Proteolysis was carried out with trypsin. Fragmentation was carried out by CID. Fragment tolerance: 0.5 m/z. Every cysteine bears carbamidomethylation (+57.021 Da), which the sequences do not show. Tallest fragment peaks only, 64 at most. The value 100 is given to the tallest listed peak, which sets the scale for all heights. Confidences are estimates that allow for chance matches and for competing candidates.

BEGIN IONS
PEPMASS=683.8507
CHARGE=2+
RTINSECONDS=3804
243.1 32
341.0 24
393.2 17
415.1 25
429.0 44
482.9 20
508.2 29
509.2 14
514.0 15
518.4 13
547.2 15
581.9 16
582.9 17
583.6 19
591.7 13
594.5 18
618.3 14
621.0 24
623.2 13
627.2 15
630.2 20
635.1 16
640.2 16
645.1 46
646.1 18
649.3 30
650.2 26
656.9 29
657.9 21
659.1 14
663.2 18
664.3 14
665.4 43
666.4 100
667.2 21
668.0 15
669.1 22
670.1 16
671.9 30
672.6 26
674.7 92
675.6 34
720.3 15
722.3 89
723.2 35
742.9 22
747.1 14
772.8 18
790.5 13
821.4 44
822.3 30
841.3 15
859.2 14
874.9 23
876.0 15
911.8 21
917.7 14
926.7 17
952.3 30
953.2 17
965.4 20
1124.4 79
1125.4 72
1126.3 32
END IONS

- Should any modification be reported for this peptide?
  No, none to report.

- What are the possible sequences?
  IEGDMVTLDFVK
Est. probability: 0.99
Alternative assignments: nothing close

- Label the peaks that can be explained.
  * 674.7 = precursor-H2O^2
* 722.3 = y6
* 1124.4 = y10
* 645.1 = b6
* 821.4 = y7
* 723.2 = y6 13C
* 243.1 = b2
* 952.3 = y8
* 508.2 = y4
* 415.1 = b4
* 621.0 = y5
* 646.1 = b6 13C
* 393.2 = y3
* 953.2 = y8 13C
* 627.2 = b6-H2O or y11^2
* 841.3 = b8-H2O
* 859.2 = b8

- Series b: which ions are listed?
  b2, b4, b6 and b8.

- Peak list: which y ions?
  y3, y4, y5, y6, y7, y8 and y10.